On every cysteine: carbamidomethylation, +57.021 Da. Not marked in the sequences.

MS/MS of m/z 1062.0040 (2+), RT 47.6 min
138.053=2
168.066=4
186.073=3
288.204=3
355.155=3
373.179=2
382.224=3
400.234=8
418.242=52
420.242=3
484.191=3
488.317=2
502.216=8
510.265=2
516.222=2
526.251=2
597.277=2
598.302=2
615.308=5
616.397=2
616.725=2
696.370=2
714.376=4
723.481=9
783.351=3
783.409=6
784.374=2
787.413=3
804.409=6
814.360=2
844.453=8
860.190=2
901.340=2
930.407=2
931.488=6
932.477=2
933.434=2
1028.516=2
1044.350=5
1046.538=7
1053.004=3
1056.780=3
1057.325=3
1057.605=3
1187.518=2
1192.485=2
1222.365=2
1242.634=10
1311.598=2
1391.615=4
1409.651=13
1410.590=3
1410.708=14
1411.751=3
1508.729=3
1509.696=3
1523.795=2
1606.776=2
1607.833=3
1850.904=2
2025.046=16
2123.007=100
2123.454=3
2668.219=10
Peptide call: DASVEIVS[+79.9663]PVDSGGGGQTVLR
Posterior probability: 99%
Mods: phosphorylation on S8 | Chemical formula: C85H144N25O36P | Precursor mass error: -0.4 ppm | Explained intensity: 51% | Bonds covered: 9 of 20 | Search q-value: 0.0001 | Measured neutral mass: 2121.993 Da | Residues whose order the peaks leave open: D1-E5, P9-V10, G13-Q17, T18-V19, L20-R21
Fragment matches: [(288.204, "y2"), (488.317, "y4"), (844.453, "y9"), (931.488, "y10"), (1046.538, "y11"), (1242.634, "y13"), (1409.651, "y14"), (1508.729, "y15"), (502.216, "b5"), (615.308, "b6"), (714.376, "b7"), (1028.516, "y11-H2O"), (1391.615, "y14-H2O"), (1410.708, "y15-H3PO4"), (1523.795, "y16-H3PO4"), (355.155, "b4-H2O"), (597.277, "b6-H2O"), (696.370, "b7-H2O"), (1850.904, "b20-H3PO4"), (1053.004, "prec-H2O(2+)"), (2123.007, "prec")]

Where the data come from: Sample conditions: organism: Physcomitrella patens. Protease: trypsin. The data come from TripleTOF 5600.